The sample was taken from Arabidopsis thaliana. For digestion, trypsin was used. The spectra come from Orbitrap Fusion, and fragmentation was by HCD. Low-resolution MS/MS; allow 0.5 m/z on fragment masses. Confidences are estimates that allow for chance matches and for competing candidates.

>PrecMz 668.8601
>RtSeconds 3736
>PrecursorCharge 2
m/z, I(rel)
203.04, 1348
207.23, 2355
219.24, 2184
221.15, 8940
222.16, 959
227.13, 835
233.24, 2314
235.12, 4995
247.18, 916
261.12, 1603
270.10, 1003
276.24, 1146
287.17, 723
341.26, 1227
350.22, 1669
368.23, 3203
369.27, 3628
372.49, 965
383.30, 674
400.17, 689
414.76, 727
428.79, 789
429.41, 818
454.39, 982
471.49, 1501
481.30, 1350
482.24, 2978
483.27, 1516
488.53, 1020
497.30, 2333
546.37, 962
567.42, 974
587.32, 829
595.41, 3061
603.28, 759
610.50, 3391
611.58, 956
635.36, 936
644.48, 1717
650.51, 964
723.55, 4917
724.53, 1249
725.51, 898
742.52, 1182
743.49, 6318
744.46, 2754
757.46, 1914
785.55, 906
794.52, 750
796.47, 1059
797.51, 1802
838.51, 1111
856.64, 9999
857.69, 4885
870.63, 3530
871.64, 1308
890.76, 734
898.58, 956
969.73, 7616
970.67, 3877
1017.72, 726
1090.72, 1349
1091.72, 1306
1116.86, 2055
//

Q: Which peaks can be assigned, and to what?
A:
221.15 → y2
368.23 → y3
481.30 → y4
1090.72 → y10
247.18 → b2
587.32 → b5
644.48 → b6
743.49 → b7
372.49 → b7++
856.64 → b8
428.79 → b8++
969.73 → b9
1116.86 → b10
350.22 → y3-H2O
454.39 → b4-H2O
838.51 → b8-H2O
219.24 → a2
744.46 → b7 M+1
857.69 → b8 M+1
970.67 → b9 M+1

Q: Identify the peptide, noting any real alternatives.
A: VFKPDGVILFSD
How sure: 99%

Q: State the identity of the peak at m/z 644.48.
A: It is b6 at m/z 644.48: the first 6 residues (VFKPDG), charge 1+.

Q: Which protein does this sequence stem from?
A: Uroporphyrinogen decarboxylase 2, chloroplastic (HEME2, O22886), residues 113 to 124 (shared; other genes: 3).

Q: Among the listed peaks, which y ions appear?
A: y2, y3, y4 and y10.